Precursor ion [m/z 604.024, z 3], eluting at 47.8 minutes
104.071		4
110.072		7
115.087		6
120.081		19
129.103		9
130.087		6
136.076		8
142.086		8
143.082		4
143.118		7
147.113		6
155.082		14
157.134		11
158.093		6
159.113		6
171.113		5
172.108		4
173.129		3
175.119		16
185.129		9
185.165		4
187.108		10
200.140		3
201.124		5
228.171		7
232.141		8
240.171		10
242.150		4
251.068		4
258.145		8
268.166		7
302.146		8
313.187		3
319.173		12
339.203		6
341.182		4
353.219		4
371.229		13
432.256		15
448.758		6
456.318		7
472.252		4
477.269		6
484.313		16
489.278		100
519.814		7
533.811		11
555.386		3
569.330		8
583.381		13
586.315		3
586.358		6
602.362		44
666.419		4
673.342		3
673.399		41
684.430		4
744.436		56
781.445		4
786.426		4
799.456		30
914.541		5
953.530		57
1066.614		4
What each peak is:
- y1 +R, 175.119
- y2 +G, 232.141
- y3 +S, 319.173
- y4 +L, 432.256
- y5 +G, 489.278
- y6 +I, 602.362
- y7 +A, 673.399
- y8 +A, 744.436
- y10 +GI, 914.541
- b2 +K[Carboxymethyl]A, 258.145
- b3 +L, 371.229
- b4 +I, 484.313
- b5 +V, 583.381
- b6 +T, 684.430
- b7 +D, 799.456
- b8^2 +P, 448.758
- b9 +G, 953.530
- b9^2, 477.269
- b10 +I, 1066.614
- b10^2, 533.811
- b11^2 +A, 569.330
- y1-NH3, 158.093
- y3-NH3, 302.146
- y5-NH3, 472.252
- b3-H2O, 353.219
- b6-H2O, 666.419
- b7-H2O, 781.445
- a1, 159.113
- a4, 456.318
- a5, 555.386
- internal AA-CO, 115.087
- internal AA, 143.082
- internal GI-CO, 143.118
- internal PG, 155.082
- internal AL-CO, 157.134
- internal GI, 171.113
- internal VT-CO, 173.129
- internal AL, 185.129
- internal VT, 201.124
- internal GIA, 242.150
- internal PGI, 268.166
- internal GIAA, 313.187
- internal PGIA, 339.203
Sequence: K[Carboxymethyl]ALIVTDPGIAAIGLSGR
Probability: 75%
Lower-ranked matches: other (25%)
Neutral mass: 1809.050 Da

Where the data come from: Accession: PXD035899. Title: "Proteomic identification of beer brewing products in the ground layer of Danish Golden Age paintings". Conditions of this sample: material: painting ground layer (canvas). The digest was prepared with trypsin. Precursors were fragmented using HCD; instrument: Q Exactive HF.